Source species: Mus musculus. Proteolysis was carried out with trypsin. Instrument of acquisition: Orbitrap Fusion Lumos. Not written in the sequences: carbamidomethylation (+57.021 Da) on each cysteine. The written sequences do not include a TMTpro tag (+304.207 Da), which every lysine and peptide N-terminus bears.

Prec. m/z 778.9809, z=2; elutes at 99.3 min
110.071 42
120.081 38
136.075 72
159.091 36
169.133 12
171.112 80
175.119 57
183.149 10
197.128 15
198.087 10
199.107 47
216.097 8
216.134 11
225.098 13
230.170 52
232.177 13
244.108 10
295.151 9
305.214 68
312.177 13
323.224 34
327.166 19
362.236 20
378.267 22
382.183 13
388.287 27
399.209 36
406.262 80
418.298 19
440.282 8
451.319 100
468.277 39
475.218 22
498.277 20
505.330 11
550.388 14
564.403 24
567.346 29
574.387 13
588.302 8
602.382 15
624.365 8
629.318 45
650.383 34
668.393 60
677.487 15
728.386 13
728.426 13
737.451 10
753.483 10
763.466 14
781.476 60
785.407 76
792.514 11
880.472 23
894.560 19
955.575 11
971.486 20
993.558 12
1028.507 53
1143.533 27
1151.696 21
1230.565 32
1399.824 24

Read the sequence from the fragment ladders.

The neutral mass calculated from the precursor m/z 778.9809 and charge 2+ is 1555.947 Da.

y ions, from the C-terminus, starting at water plus a proton (19.018):
y1 451.319: +432.301 = K(+304.21)
y2 564.403: +113.084 = L/I
y3 677.487: +113.084 = L/I
y4 792.514: +115.027 = D
y5 955.575: +163.061 = Y
y7 1151.696: +196.121 = a gap that may be P + V (this step gives no order)
Subtract the last y ion from the whole peptide (MH+): 405.26 = T with the terminal +304.21

b ladder, read from the N-terminal end, beginning with a proton (1.007):
b1 406.262: +405.255 = T with the terminal +304.21
b3 602.382: +196.120 = a gap that may be P + V (this step gives no order)
b5 880.472: +278.090 = a gap that may be D + Y, or F + M, or M + M(+15.99) (this step gives no order)
b6 993.558: +113.086 = L/I
From the last b ion up to MH+ less water: 545.39 = a gap that may be K(+304.21) + L/I (this step gives no order)

Together the steps give T[196.120 Da]YDLLK, with each open stretch written as its mass. Each L may be isoleucine.

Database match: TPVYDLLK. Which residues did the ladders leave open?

Gap 196.120 -> PV (196.121)
Its calculated mass is 1555.947 Da, and the precursor gives 1555.947.

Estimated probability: 99%
Ions assigned: imm Y = 136.08 | tag ion = 305.21 | a1 = 378.27 | b1 = 406.26 | y1 = 451.32 | int. PVYD = 475.22 | y2 = 564.40 | y7-H2O 2+ = 567.35 | a3 = 574.39 | int. PVYDL = 588.30 | b3 = 602.38 | y3 = 677.49 | y4 = 792.51 | b5 = 880.47 | y5 = 955.58 | b6 = 993.56 | y7 = 1151.70